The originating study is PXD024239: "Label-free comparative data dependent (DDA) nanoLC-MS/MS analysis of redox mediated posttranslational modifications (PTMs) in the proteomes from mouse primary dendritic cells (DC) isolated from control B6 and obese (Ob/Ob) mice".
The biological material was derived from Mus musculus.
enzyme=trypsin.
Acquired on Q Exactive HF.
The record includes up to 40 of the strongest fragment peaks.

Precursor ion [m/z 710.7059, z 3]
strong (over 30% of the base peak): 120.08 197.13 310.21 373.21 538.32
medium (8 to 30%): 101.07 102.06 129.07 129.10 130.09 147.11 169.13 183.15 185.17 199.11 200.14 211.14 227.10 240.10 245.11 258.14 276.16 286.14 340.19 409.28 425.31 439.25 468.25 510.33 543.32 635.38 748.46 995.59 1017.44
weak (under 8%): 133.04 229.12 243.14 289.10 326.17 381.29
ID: NLC(+57.02)QISASNFPSLTHLSIK - uncertain
Interpreted peaks: 101.07: Imm-Q, 120.08: Imm-F, 129.10: y1-H2O, 130.09: y1-NH3, 133.04: Imm-C(cam), 147.11: y1, 200.14: a2, 995.59: y9